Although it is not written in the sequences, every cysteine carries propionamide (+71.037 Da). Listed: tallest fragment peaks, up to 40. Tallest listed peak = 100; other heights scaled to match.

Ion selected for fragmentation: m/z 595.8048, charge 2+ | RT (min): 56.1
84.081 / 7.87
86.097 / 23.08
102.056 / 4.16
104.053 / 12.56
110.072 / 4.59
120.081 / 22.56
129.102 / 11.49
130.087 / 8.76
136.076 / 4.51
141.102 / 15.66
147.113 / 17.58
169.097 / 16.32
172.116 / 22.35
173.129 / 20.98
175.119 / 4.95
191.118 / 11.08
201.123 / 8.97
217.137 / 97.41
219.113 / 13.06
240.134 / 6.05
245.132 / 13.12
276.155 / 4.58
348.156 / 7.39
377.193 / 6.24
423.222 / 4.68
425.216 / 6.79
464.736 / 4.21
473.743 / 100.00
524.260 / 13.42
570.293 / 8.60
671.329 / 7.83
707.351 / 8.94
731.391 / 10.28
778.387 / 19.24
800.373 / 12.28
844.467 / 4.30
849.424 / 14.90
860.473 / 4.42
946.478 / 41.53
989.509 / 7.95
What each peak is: 147.113 [y1 +K] | 276.155 [y2 +E] | 423.222 [y3 +F] | 570.293 [y4 +F] | 707.351 [y5 +H] | 778.387 [y6 +A] | 849.424 [y7 +A] | 425.216 [y7^2+] | 946.478 [y8 +P] | 473.743 [y8^2+] | 245.132 [b2 +MI] | 129.102 [y1-H2O] | 130.087 [y1-NH3] | 464.736 [y8-H2O^2+] | 217.137 [a2] | 141.102 [internal PA-CO] | 169.097 [internal PA] | 240.134 [internal PAA] | 377.193 [internal PAAH] | 524.260 [internal PAAHF] | 671.329 [internal PAAHFF] | 84.081 [imm K-NH3] | 86.097 [imm L/I] | 102.056 [imm E] | 104.053 [imm M] | 110.072 [imm H] | 120.081 [imm F]
Rank 1: MIPAAHFFEK - 0.99
Modified residues: none
Molecular formula: C57H83N13O13S
Explained intensity: 79%
Protein: 10-formyltetrahydrofolate dehydrogenase (ALDH1L1, E1BMG9)
Protein positions: 299-308
Taxon: Bos taurus
Precursor neutral mass: 1189.595 Da
Order taken from the database: M1-I2

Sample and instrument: The sample was prepared from Bos taurus. Sample conditions: strain: German Holstein; material: kidney cortex and medulla; medium: total mixed ration, 15% crude protein. Peptides were produced with trypsin as the protease. MS/MS acquired on Q Exactive HF.